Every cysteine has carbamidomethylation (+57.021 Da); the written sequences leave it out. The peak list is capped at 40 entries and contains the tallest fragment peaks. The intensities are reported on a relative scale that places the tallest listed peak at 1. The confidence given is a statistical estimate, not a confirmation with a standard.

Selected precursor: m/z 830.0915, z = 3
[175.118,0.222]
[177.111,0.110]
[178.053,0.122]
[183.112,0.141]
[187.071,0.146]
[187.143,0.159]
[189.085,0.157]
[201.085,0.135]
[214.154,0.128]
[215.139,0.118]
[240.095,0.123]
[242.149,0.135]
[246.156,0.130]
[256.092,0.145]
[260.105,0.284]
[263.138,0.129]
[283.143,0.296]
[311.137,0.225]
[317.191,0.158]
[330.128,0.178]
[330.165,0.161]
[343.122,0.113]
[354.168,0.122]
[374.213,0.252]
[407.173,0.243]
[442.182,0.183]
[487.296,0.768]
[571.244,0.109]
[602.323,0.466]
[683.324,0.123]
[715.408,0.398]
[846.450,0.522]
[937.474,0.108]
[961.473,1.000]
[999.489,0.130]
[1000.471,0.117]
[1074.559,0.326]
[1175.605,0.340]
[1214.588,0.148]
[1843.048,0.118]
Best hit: ADSSVQLLAEEAVTLDMLDLGAAR (confident, 99%)
Modifications: none | Cleavages seen: 13 of 23 | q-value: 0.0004 | From protein: ATP synthase F(1) complex subunit delta, mitochondrial (Atp5f1d, Q9D3D9) | Protein positions: 108-131 | Residues the ladder does not order: A1-D2, S3-A12
Identified fragments: 175.118 [y1] | 246.156 [y2] | 317.191 [y3] | 374.213 [y4] | 487.296 [y5] | 602.323 [y6] | 715.408 [y7] | 846.450 [y8] | 961.473 [y9] | 1074.559 [y10] | 1175.605 [y11] | 187.071 [b2] | 1214.588 [b12] | 256.092 [b3-H2O] | 343.122 [b4-H2O] | 187.143 [int(TL-CO)] | 201.085 [int(AE)] | 214.154 [int(QL-CO)] | 215.139 [int(TL)] | 242.149 [int(QL)] | 330.128 [int(AEE)] | 330.165 [int(TLD)]

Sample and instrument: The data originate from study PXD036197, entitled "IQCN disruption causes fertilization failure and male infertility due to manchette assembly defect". Sampled organism(s): Mus musculus. The peptides result from digestion with trypsin. Data acquired on Q Exactive HF. Fragment peaks have been charge-reduced to 1+ wherever their charge could be determined.